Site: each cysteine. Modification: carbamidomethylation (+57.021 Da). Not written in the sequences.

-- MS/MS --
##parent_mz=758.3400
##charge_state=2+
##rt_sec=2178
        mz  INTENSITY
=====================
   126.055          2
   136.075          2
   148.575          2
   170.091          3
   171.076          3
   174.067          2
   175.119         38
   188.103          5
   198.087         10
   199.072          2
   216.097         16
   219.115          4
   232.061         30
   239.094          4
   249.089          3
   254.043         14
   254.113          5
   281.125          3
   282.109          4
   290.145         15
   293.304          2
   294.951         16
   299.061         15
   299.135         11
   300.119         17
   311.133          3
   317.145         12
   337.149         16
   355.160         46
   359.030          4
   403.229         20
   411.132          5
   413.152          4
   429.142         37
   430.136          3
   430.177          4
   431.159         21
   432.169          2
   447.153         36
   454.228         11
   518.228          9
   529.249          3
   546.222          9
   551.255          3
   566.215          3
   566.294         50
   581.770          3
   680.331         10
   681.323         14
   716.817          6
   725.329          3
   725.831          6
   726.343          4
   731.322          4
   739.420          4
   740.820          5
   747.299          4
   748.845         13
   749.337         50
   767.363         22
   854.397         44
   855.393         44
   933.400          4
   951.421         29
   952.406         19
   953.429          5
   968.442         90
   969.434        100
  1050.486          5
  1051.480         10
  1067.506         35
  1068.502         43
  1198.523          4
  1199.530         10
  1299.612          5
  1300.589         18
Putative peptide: QSTMVN[Deamidated]SSNYLDR
Match confidence: very strong, 98%
PTMs: deamidation on N6
Calculated monoisotopic mass: 1514.6671 Da
Precursor error: -1.1 ppm
Matched intensity: 55%
From protein: DEP domain-containing protein 7 (DEPDC7, Q96QD5)
Location: 239-251
Species: Homo sapiens
Order not fixed by the main ion series: Q1-S2
Assignments:
136.08	immonium Y
175.12	y1
188.10	a2
198.09	b2-H2O
199.07	b2-NH3
216.10	b2
290.15	y2
299.14	b3-H2O
300.12	b3-NH3
317.15	b3
403.23	y3
430.18	b4-H2O
431.16	b4-NH3
529.25	b5-H2O
566.29	y4
680.33	y5
749.34	precursor-H2O(2+)
767.36	y6
854.40	y7
855.39	y7 iso1
951.42	y8-H2O
952.41	y8-NH3
969.43	y8
1050.49	y9-H2O
1051.48	y9-NH3
1068.50	y9
1199.53	y10
1300.59	y11

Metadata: Species: Homo sapiens. Proteolysis was carried out with trypsin. The spectra were recorded with HCD fragmentation.